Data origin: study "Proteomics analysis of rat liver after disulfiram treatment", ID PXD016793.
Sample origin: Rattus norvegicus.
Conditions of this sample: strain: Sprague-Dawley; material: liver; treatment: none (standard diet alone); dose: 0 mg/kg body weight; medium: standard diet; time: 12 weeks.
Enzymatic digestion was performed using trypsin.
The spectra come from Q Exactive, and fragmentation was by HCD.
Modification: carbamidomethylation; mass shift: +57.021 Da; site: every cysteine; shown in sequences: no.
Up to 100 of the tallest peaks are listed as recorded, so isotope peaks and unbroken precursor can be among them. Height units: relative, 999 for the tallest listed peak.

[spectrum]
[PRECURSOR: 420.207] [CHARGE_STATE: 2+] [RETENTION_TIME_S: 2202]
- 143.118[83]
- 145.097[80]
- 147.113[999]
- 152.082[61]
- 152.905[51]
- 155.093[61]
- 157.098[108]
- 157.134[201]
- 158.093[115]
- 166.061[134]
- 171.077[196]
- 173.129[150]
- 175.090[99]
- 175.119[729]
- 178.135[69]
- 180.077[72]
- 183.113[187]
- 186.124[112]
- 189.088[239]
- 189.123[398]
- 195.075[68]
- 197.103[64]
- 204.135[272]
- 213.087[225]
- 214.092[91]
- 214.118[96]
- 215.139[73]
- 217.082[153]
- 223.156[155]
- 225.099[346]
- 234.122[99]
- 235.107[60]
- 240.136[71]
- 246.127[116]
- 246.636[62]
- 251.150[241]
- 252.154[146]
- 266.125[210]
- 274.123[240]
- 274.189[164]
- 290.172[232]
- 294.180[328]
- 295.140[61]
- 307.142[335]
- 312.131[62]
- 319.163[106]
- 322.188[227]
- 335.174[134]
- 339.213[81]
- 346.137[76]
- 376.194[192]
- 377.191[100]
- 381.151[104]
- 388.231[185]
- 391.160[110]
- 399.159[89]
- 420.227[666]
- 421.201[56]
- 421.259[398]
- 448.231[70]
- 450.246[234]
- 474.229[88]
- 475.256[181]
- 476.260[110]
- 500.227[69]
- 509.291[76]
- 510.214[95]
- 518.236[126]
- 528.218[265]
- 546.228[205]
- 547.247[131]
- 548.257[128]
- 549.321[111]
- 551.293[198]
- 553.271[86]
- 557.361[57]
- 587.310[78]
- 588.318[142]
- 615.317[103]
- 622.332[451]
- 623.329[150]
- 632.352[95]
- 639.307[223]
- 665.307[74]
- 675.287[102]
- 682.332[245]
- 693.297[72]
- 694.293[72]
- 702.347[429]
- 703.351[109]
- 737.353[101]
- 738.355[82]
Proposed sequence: HSSSFFK (confidence 98%)
Calculated monoisotopic mass: 838.3974 Da | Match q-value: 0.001 | Measured neutral mass: 838.399 Da | Specificity: one end was not made by the enzyme
Annotated peaks: y1 = 147.113 | a2 = 197.103 | b2 = 225.099 | y2 = 294.180 | b3 = 312.131 | b4-H2O = 381.151 | b4 = 399.159 | a5 = 518.236 | b5-H2O = 528.218 | b5 = 546.228 | y5 = 615.317 | a6 = 665.307 | b6-H2O = 675.287 | b6 = 693.297 | y6 = 702.347 | y6 isotope = 703.351